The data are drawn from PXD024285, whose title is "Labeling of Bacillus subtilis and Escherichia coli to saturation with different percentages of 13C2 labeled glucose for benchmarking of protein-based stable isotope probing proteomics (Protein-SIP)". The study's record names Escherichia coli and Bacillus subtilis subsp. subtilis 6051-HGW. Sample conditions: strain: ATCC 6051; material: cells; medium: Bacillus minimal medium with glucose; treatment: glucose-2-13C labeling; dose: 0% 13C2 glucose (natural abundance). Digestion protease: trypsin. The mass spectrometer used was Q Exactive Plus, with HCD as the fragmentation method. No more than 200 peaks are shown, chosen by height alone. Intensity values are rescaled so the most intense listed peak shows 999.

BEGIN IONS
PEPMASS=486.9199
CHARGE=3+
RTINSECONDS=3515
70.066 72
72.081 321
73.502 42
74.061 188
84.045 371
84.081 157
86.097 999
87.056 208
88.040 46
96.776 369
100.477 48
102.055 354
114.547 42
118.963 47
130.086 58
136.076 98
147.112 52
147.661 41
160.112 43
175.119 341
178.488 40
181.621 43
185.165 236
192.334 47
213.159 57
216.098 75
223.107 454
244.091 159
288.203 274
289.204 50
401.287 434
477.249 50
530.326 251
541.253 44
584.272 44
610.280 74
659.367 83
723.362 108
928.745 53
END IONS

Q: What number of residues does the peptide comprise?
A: It contains 12 residues.

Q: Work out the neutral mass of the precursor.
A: The value is 1457.738 Da, the product of (m/z − 1.00728) and 3.

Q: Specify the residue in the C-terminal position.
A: Arginine, written R.

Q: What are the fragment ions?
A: y1 +R = 175.119, y2 +I = 288.203, y3 +L = 401.287, y4 +E = 530.326, y5 +E = 659.367, b2 +IV = 213.159, a2 = 185.165, int. TN = 216.098, int. NE = 244.091, imm V = 72.081, imm T = 74.061, imm E-H2O = 84.045, imm L/I = 86.097, imm N = 87.056, imm E = 102.055, y2 isotope = 289.204

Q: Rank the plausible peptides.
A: IVNEETNEELIR
Conf.: 99%

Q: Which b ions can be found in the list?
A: b2.

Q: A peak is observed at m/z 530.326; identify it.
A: For m/z 530.326, the assignment is y4: the last 4 residues (ELIR), charge 1+.

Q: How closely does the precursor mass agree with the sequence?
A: The deviation from the calculated m/z of 486.9193 is +1.2 ppm.

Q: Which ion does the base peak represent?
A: Ion: imm L/I. m/z: 86.097. Corresponds to the immonium ion of leucine or isoleucine.